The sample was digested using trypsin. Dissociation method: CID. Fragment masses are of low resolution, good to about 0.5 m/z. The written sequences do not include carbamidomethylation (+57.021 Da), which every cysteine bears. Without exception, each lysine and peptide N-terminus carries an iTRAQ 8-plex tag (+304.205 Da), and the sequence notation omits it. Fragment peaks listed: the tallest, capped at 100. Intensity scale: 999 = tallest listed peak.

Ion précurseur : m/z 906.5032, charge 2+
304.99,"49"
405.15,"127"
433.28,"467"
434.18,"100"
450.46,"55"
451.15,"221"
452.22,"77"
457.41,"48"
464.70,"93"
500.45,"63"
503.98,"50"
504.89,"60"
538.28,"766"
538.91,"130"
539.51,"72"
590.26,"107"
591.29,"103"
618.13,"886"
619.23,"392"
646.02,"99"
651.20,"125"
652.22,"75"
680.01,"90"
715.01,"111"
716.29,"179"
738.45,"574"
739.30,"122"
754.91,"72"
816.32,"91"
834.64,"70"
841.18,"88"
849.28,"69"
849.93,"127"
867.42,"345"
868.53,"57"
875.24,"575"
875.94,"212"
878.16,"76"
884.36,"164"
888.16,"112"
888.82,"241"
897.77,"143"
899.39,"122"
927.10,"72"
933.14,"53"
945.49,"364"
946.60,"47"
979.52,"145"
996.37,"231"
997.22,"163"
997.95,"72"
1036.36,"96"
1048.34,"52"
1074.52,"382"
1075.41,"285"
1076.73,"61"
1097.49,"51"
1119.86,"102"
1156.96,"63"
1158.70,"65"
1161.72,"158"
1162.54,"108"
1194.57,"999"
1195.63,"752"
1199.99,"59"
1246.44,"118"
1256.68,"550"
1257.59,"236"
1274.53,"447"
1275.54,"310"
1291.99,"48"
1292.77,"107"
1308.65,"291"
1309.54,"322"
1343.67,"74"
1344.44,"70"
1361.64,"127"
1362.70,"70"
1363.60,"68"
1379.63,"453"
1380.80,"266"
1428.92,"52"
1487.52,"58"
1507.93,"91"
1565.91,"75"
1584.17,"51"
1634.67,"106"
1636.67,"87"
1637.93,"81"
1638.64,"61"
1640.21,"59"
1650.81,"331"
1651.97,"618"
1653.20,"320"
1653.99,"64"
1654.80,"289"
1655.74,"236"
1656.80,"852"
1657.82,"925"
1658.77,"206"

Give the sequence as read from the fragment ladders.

Neutral precursor mass: 1810.992 Da, from m/z 906.5032 at charge 2+.

The y series is read from the C-terminus and starts from water plus a proton (19.018):
y1 451.15: +432.13 = K(+304.21)
y2 538.28: +87.13 = S
y4 738.45: +200.17 = a mass that would fit A + E, or L/I + S, or T + V
y5 867.42: +128.97 = E
y6 996.37: +128.95 = E
y7 1097.49: +101.12 = T
y8 1194.57: +97.08 = P
y9 1308.65: +114.08 = N
y10 1379.63: +70.98 = A
From the final y ion to the full peptide (MH+): 432.37 = Q with the terminal +304.21

The b ions, taken from the N-terminus, build up from a proton (1.007):
b? 816.32: +815.31 = an open gap
b? 945.49: +129.17 = E
b? 1074.52: +129.03 = E
b? 1274.53: +200.01 = a mass that would fit A + E, or L/I + S, or T + V
b? 1361.64: +87.11 = S
Last b ion to whole peptide (MH+, less water): 432.35 = K(+304.21)

That gives QANPTEE[gap 200.01]SK; these steps do not settle the rest.

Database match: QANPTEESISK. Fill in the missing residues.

The gap of 200.01 is SI, calculated 200.116.
Peptide mass: 1810.989 Da (calculated).

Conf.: 0.99
Fragment ions: a1 = 405.15, b1 or y1-18 = 433.28, y1 = 451.15, y1 13C = 452.22, y2 = 538.28, a3 = 590.26, y4 = 738.45, y4 13C = 739.30, b5 = 816.32, y5 = 867.42, y5 13C = 868.53, precursor-18(2+) = 897.77, b6 = 945.49, b6 13C = 946.60, y6-17 = 979.52, y6 = 996.37, y6 13C = 997.22, b7 = 1074.52, b7 13C = 1075.41, y7 = 1097.49, y8 = 1194.57, y8 13C = 1195.63, b9-18 = 1256.68, b9 = 1274.53, b9 13C = 1275.54, y9 = 1308.65, b10-18 = 1343.67, b10 = 1361.64, y10 = 1379.63, y10 13C = 1380.80